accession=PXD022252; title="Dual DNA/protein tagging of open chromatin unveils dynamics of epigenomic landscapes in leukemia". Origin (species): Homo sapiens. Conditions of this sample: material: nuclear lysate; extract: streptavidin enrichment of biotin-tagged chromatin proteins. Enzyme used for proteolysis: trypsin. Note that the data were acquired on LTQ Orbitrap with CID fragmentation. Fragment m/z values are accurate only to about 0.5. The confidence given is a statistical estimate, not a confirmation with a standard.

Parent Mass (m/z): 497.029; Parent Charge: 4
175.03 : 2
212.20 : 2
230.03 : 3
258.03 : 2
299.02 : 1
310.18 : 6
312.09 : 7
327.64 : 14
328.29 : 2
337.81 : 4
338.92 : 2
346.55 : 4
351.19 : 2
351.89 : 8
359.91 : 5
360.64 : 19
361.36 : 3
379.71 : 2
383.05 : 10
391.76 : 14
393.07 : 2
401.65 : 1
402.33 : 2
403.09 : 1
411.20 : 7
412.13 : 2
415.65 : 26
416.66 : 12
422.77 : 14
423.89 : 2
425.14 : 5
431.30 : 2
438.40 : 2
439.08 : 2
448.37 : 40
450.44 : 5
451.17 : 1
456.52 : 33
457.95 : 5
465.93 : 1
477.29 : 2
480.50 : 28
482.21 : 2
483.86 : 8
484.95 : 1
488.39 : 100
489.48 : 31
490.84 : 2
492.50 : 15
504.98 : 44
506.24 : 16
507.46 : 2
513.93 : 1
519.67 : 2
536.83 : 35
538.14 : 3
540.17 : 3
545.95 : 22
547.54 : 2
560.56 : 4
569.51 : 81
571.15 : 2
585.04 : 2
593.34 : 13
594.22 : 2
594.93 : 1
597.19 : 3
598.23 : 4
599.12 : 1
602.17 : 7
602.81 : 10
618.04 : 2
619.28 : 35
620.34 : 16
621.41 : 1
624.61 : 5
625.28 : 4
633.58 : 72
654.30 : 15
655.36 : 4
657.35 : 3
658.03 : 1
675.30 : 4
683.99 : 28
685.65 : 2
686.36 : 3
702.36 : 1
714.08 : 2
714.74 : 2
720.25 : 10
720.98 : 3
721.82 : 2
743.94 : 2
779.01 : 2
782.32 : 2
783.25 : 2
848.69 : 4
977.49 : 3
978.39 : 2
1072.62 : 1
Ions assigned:
ion	m/z
y(2)	312.09
y(3)	411.20
y(4)	540.17
y(5)	597.19
y(6)	654.30
y(6)++	327.64
y(7)	782.32
y(7)++	391.76
y(8)++	448.37
y(9)++	504.98
y(10)++	569.51
y(11)++	633.58
y(11)+++	422.77
y(12)++	683.99
y(12)+++	456.52
b(2)	506.24
b(3)	619.28
b(4)	720.25
b(4)++	360.64
b(6)	977.49
b(7)++	545.95
b(8)++	602.81
b(7)-H2O++	536.83
b(8)-H2O++	593.34
y(7)-H2O++ or y(7)-NH3++	383.05
p-H2O++++	492.50
y(3) M+1	412.13
b(3) M+1	620.34
y(6) M+1	655.36
b(6) M+1	978.39
Best match: (tmt)-YLLTQELLQGGEVHR - 99%
Calculated mass: 1984.0945 Da; Matched intensity: 61%; Cleavages seen: 12 of 14; Protein match: Piezo-type mechanosensitive ion channel component 1 (PIEZO1, Q92508); Observed mass: 1984.087 Da; Order taken from the database: Y1-L2, H14-R15